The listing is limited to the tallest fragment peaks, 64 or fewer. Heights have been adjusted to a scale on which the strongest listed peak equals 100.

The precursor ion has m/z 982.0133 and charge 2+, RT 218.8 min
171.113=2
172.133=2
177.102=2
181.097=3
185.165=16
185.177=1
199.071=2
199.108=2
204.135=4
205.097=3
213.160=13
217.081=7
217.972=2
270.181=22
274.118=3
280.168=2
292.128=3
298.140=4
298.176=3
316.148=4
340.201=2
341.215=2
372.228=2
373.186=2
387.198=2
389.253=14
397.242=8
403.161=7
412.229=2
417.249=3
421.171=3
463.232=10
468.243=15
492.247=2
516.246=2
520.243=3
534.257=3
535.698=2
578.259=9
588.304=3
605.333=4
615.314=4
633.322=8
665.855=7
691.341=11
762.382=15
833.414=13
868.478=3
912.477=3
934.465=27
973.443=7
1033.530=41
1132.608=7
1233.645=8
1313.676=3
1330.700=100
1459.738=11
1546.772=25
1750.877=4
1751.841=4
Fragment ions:
171.113  internal-LG
177.102  internal-GF-28
181.097  internal-PT-18
185.165  a2
199.071  internal-SE-18
199.108  internal-PT
204.135  y2
205.097  internal-GF
213.160  b2
217.081  internal-SE
270.181  b3
274.118  internal-GFS-18
292.128  internal-GFS
298.176  internal-PTV
389.253  a4
397.242  internal-PTVV
417.249  b4
421.171  internal-GFSE
463.232  y4
578.259  y5
615.314  b6-18
633.322  b6
665.855  y13^2
691.341  y6
762.382  y7
833.414  y8
912.477  b9-18
934.465  y9
1033.530  y10
1132.608  y11
1233.645  y12
1313.676  y13-17
1330.700  y13
1459.738  y14
1546.772  y15
1750.877  y17
Match: VLGFSEPTVVTAALN(deam)C(cam)VGK (99%)
Mods: deamidation on N15 and carbamidomethylation on C16 | Error: -0.6 ppm | Protein: U4/U6 small nuclear ribonucleoprotein Prp3 (PRPF3, O43395) | Protein positions: 22-40 | Organism: Homo sapiens

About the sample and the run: The sample comes from Homo sapiens. Recorded for this sample: strain: K562; treatment: none (nuclear proteome); extract: nuclear extract, FASP digest; method: label-free, SAX fractionation; fraction: SAX pH 6. Digestion of the proteins employed trypsin. Which fragmentation method? HCD.